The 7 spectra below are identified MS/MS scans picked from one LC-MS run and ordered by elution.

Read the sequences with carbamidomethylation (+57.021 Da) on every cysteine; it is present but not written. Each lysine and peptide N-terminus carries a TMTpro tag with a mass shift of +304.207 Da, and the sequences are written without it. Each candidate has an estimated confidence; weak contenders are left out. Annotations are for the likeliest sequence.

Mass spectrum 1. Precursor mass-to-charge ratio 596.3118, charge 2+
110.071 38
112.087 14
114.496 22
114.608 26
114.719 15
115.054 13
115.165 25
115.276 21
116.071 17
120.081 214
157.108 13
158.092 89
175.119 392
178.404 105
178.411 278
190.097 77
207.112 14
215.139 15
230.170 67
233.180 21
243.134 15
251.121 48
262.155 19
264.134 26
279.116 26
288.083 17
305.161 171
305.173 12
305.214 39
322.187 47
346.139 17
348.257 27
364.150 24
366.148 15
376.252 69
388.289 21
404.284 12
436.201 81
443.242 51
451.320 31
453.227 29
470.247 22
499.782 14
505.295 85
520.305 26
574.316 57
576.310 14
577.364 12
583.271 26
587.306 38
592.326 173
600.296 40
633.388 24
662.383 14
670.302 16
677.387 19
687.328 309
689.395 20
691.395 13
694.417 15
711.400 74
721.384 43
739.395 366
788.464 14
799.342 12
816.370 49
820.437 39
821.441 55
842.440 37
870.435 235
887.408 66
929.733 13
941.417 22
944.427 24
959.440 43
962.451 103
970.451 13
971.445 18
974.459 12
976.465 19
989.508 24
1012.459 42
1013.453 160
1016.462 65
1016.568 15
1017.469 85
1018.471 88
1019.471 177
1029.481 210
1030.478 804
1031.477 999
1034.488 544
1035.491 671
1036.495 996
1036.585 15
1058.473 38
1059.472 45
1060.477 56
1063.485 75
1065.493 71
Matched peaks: 175.119 is y1+, 322.187 is y2+, 453.227 is y3+, 600.296 is y4+, 687.328 is y5+, 816.370 is y6+, 376.252 is b1+, 505.295 is b2+, 592.326 is b3+, 739.395 is b4+, 870.435 is b5+, 157.108 is y1-H2O+, 158.092 is y1-NH3+, 305.161 is y2-NH3+, 436.201 is y3-NH3+, 583.271 is y4-NH3+, 670.302 is y5-NH3+, 799.342 is y6-NH3+, 574.316 is b3-H2O+, 721.384 is b4-H2O+, 348.257 is a1+, 711.400 is a4+, 842.440 is a5+, 587.306 is precursor-H2O++, 346.139 is internal-ESF-H2O, 364.150 is internal-ESF, 366.148 is internal-SFM, 112.087 is Imm-R-NH3, 120.081 is Imm-F, 305.214 is whole tag
Proposed sequence: AESFMFR
Probability: 99%
Molecular formula: C48[13C]7H83N11[15N]2O14S; Error: +1.0 ppm; Intensity explained: 29%; Bonds covered: 6 of 6

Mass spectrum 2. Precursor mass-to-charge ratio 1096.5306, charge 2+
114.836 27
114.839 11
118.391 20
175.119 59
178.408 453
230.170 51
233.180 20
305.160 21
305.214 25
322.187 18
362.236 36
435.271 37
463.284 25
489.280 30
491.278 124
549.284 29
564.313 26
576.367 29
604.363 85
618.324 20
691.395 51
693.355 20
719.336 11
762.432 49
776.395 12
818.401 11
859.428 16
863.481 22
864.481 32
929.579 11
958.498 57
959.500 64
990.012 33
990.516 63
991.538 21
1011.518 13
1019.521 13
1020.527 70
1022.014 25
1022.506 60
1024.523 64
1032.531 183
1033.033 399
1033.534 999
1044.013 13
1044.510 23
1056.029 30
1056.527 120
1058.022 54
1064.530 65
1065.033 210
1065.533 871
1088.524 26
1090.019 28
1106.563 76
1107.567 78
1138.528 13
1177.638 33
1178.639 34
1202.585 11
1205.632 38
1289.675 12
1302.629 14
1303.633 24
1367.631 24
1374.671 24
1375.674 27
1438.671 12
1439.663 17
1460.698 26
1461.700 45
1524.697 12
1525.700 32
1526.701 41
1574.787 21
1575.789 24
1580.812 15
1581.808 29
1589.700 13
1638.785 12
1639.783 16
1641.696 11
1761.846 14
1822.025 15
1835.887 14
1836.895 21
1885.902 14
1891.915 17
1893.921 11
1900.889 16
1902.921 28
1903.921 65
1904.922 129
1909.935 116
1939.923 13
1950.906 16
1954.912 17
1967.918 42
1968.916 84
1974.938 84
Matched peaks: 175.119 is y1+, 322.187 is y2+, 435.271 is y3+, 564.313 is y4+, 693.355 is y5+, 362.236 is b1+, 491.278 is b2+, 604.363 is b3+, 691.395 is b4+, 762.432 is b5+, 863.481 is b6+, 991.538 is b7+, 1106.563 is b8+, 1205.632 is b9+, 305.160 is y2-NH3+, 776.395 is y6-CH4SO+, 1524.697 is y13-CH4SO+, 463.284 is a2+, 576.367 is a3+, 1177.638 is a9+, 1064.530 is precursor-CH4SO++, 305.214 is whole tag, 1107.567 is b8+ 13C, 1178.639 is a9+ 13C
Proposed sequence: GEISATQDVM(+15.99)M(+15.99)EEIFR
Probability: 90%
Molecular formula: C86[13C]7H151N21[15N]2O33S2; Error: +0.2 ppm; Intensity explained: 16%; Bonds covered: 14 of 15

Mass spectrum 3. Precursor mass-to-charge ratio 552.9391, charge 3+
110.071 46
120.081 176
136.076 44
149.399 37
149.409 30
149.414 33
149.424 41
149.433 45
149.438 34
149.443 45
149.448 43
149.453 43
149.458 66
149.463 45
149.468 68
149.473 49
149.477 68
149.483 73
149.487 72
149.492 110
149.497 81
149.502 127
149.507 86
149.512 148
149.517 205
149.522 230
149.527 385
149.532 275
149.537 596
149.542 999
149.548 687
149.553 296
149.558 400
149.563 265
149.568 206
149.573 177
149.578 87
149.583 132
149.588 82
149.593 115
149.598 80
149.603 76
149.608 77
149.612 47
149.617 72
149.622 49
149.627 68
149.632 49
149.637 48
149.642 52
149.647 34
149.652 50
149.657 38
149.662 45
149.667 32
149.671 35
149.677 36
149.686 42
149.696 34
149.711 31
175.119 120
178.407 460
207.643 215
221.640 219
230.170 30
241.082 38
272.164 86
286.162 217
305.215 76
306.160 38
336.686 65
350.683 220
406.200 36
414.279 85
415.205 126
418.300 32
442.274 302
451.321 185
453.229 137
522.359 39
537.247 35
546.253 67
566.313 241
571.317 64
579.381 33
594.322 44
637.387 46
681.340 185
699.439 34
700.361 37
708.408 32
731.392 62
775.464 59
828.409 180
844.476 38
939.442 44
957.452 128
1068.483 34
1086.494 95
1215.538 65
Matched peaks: 175.119 is y1+, 306.160 is y2+, 453.229 is y3+, 566.313 is y4+, 681.340 is y5+, 828.409 is y6+, 957.452 is y7+, 1086.494 is y8+, 1215.538 is y9+, 442.274 is b1+, 221.640 is b1++, 571.317 is b2+, 286.162 is b2++, 700.361 is b3+, 350.683 is b3++, 415.205 is b4++, 546.253 is b6++, 939.442 is y7-H2O+, 1068.483 is y8-H2O+, 406.200 is b4-H2O++, 537.247 is b6-H2O++, 414.279 is a1+, 110.071 is Imm-H, 120.081 is Imm-F, 305.215 is whole tag
Proposed sequence: HEEEFDLFMR
Probability: 99%
Molecular formula: C68[13C]7H110N16[15N]2O22S; Error: +1.0 ppm; Intensity explained: 25%; Bonds covered: 9 of 9

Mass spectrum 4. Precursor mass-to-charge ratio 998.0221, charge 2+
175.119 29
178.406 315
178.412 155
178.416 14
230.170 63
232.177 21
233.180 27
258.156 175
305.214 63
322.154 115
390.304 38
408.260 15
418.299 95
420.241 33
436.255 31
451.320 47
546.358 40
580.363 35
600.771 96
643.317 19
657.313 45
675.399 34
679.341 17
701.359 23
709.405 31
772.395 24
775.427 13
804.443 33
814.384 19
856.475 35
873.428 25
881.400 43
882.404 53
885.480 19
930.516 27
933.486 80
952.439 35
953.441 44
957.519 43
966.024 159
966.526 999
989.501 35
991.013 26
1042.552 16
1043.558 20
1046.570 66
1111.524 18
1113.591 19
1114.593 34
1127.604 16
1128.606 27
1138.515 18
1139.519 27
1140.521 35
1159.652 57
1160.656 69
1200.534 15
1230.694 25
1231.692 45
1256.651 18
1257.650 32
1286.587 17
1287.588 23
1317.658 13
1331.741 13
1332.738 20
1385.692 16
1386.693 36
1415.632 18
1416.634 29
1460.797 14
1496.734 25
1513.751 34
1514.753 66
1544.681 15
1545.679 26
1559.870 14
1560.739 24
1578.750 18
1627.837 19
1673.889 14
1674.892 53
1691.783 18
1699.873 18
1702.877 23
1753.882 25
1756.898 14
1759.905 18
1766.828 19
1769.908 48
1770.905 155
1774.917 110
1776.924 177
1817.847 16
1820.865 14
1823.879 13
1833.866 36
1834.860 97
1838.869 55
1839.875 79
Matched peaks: 175.119 is y1+, 322.154 is y2+, 418.299 is b1+, 546.358 is b2+, 675.399 is b3+, 804.443 is b4+, 933.486 is b5+, 1046.570 is b6+, 1159.652 is b7+, 1230.694 is b8+, 1331.741 is b9+, 1673.889 is b12+, 258.156 is y2-CH4SO+, 701.359 is y6-CH4SO+, 772.395 is y7-CH4SO+, 885.480 is y8-CH4SO+, 1127.604 is y10-CH4SO+, 1256.651 is y11-CH4SO+, 1385.692 is y12-CH4SO+, 1513.751 is y13-CH4SO+, 390.304 is a1+, 966.024 is precursor-CH4SO++, 305.214 is whole tag, 1160.656 is b7+ 13C, 1332.738 is b9+ 13C
Proposed sequence: LQEEELLATQVDM(+15.99)R
Probability: 90%
Molecular formula: C78[13C]7H144N20[15N]2O30S; Error: -0.9 ppm; Intensity explained: 24%; Bonds covered: 11 of 13

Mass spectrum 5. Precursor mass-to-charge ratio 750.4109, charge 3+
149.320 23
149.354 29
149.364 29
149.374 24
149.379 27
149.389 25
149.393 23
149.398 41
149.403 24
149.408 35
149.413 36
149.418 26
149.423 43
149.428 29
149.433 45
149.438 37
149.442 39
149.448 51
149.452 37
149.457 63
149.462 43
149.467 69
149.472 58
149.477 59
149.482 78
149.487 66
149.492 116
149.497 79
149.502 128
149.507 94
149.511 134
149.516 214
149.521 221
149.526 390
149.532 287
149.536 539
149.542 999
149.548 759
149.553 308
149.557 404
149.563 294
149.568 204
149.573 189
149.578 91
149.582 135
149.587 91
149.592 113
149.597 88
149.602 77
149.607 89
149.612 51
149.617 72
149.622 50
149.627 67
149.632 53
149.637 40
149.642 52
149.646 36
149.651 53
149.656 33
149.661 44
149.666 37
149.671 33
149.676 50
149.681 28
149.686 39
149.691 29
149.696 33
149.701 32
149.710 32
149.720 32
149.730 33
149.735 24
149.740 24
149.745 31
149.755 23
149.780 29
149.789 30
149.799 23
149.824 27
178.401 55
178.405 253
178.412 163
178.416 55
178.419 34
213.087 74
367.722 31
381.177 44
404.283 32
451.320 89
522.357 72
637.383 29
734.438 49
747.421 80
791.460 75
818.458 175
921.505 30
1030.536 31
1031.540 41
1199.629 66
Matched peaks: 451.320 is y1+, 522.357 is y2+, 637.383 is y3+, 734.438 is y4+, 367.722 is y4++, 791.460 is y5+, 404.283 is b1+, 747.421 is b4+, 818.458 is b5+, 1030.536 is b7+
Proposed sequence: VDIDAPDVSIEGPDAK
Probability: 90%
Molecular formula: C86[13C]14H163N19[15N]4O34; Error: +1.1 ppm; Intensity explained: 7%; Bonds covered: 9 of 15

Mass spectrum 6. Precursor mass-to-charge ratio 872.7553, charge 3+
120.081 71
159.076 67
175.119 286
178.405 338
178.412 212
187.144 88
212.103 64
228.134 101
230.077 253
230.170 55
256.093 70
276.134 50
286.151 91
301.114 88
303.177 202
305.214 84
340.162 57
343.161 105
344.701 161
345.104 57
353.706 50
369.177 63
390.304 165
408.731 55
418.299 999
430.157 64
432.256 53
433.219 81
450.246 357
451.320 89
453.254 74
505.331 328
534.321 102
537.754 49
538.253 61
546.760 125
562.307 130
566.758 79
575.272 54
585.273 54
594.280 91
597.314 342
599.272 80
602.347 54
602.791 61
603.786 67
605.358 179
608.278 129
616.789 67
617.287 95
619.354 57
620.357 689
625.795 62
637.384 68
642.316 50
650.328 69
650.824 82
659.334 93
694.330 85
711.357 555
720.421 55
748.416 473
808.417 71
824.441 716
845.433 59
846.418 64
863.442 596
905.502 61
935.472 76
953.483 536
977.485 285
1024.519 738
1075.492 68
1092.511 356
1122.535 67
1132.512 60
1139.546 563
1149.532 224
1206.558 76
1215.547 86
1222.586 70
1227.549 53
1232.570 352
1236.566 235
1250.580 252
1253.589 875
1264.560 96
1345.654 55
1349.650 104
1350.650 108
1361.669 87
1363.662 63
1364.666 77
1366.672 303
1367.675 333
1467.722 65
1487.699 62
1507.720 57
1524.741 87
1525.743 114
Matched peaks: 175.119 is y1+, 303.177 is y2+, 450.246 is y3+, 597.314 is y4+, 711.357 is y5+, 824.441 is y6+, 953.483 is y7+, 1024.519 is y8+, 1139.546 is y9+, 1253.589 is y10+, 1366.672 is y11+, 1467.722 is y12+, 1524.741 is y13+, 418.299 is b1+, 505.331 is b2+, 620.357 is b3+, 748.416 is b4+, 863.442 is b5+, 977.485 is b6+, 1092.511 is b7+, 1149.532 is b8+, 1250.580 is b9+, 1363.662 is b10+, 286.151 is y2-NH3+, 433.219 is y3-NH3+, 694.330 is y5-NH3+, 935.472 is y7-H2O+, 1236.566 is y10-NH3+, 1349.650 is y11-NH3+, 1507.720 is y13-NH3+, 602.347 is b3-H2O+, 845.433 is b5-H2O+, 846.418 is b5-NH3+, 1075.492 is b7-NH3+, 1132.512 is b8-NH3+, 1232.570 is b9-H2O+, 1345.654 is b10-H2O+, 390.304 is a1+, 720.421 is a4+, 1222.586 is a9+, 159.076 is internal-GT, 228.134 is internal-LN, 230.077 is internal-DN, 276.134 is internal-FQ, 301.114 is internal-NDA, 343.161 is internal-LND, 345.104 is internal-DND, 430.157 is internal-NDAE, 120.081 is Imm-F, 305.214 is whole tag, 1350.650 is y11-NH3+ 13C, 1364.666 is b10+ 13C, 1367.675 is y11+ 13C, 1525.743 is y13+ 13C
Proposed sequence: ISDQDNDGTLNDAELNFFQR
Probability: 99%
Molecular formula: C105[13C]7H171N29[15N]2O41; Error: +0.6 ppm; Intensity explained: 77%; Bonds covered: 19 of 19

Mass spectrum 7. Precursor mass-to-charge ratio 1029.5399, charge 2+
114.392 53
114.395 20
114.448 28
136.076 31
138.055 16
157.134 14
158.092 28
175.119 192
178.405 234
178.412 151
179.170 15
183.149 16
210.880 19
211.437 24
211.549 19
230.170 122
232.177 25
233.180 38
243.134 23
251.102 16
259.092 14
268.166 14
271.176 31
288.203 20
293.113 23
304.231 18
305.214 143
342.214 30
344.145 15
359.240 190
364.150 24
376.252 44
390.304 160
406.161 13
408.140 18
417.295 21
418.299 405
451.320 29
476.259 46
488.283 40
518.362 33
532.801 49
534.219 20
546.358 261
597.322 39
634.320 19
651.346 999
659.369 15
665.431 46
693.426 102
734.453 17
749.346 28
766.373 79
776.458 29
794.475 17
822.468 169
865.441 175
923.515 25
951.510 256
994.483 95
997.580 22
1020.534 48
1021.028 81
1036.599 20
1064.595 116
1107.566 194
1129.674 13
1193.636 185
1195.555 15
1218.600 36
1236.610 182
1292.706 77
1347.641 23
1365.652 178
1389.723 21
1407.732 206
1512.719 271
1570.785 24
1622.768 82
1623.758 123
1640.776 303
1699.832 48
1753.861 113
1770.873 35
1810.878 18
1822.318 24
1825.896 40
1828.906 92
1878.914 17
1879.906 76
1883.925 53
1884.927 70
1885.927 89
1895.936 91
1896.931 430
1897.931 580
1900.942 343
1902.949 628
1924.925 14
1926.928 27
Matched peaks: 175.119 is y1+, 288.203 is y2+, 359.240 is y3+, 488.283 is y4+, 651.346 is y5+, 766.373 is y6+, 865.441 is y7+, 994.483 is y8+, 1107.566 is y9+, 1236.610 is y10+, 1365.652 is y11+, 1512.719 is y12+, 1640.776 is y13+, 418.299 is b1+, 546.358 is b2+, 693.426 is b3+, 822.468 is b4+, 951.510 is b5+, 1064.595 is b6+, 1193.636 is b7+, 1292.706 is b8+, 1407.732 is b9+, 1570.785 is b10+, 1699.832 is b11+, 1770.873 is b12+, 158.092 is y1-NH3+, 271.176 is y2-NH3+, 342.214 is y3-NH3+, 634.320 is y5-NH3+, 749.346 is y6-NH3+, 1218.600 is y10-H2O+, 1347.641 is y11-H2O+, 1622.768 is y13-H2O+, 1623.758 is y13-NH3+, 1389.723 is b9-H2O+, 1753.861 is b12-NH3+, 390.304 is a1+, 518.362 is a2+, 665.431 is a3+, 794.475 is a4+, 923.515 is a5+, 1036.599 is a6+, 1020.534 is precursor-H2O++, 1021.028 is precursor-NH3++, 243.134 is internal-EL, 259.092 is internal-EE, 293.113 is internal-YE, 344.145 is internal-EVD, 364.150 is internal-YEA, 406.161 is internal-FEE, 408.140 is internal-DYE, 534.219 is internal-QFEE, 136.076 is Imm-Y, 305.214 is whole tag
Proposed sequence: LQFEELEVDYEAIR
Probability: 99%
Molecular formula: C87[13C]7H145N19[15N]2O30; Error: +0.5 ppm; Intensity explained: 62%; Bonds covered: 13 of 13

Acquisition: This one is from Homo sapiens. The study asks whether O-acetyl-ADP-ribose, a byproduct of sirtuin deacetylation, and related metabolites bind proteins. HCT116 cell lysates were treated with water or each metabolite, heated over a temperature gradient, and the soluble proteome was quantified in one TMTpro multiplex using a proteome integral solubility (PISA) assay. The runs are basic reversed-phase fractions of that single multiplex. Conditions of this sample: strain: HCT116; material: cell lysate; extract: soluble fraction after 48-58 °C heat gradient; multiplexed treatments: water control, O-acetyl-ADP-ribose, ADP-ribose, nicotinamide, NAD, AMP (1 mM each). Protease: trypsin. Spectra from Orbitrap Fusion Lumos, fragmentation method HCD.